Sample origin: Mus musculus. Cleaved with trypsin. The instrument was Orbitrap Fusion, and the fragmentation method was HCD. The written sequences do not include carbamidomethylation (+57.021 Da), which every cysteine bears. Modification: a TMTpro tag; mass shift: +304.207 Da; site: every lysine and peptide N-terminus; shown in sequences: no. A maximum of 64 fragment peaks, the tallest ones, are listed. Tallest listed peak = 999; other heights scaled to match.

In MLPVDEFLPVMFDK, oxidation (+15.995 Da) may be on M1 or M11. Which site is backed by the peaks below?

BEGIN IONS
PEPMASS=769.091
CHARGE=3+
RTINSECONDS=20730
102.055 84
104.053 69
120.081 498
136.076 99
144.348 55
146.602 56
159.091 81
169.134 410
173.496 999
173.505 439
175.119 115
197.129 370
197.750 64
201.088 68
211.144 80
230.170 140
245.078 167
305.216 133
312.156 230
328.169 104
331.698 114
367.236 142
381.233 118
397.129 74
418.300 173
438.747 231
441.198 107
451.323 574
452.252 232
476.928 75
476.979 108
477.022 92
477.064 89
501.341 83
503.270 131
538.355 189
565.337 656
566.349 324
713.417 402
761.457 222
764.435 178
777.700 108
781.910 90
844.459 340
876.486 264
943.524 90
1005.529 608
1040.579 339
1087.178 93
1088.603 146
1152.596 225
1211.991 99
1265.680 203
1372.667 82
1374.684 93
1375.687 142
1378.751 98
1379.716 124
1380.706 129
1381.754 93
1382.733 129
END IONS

M1, not M11, is consistent with b2 at 565.337, y4 at 844.459 and b6 at 1005.529. Site assignment: M1 (M[+15.9949]LPVDEFLPVMFDK).

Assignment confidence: very strong
Peak annotations:
565.34  b2
1005.53  b6
451.32  y1
120.08  immonium F
169.13  int(PV-CO)
713.42  y3
197.13  int(PV)
844.46  y4
1040.58  y6
566.35  y2
876.49  b5
452.25  b1
312.16  int(PVD)
1152.60  b7
761.46  b4
1265.68  b8
245.08  int(DE)
1088.60  b7-CH4SO
305.22  intact tag
441.20  int(PVDE)
328.17  int(PVM)
943.52  y5
102.06  immonium E
501.34  b2-CH4SO
211.14  int(LP)
104.05  immonium M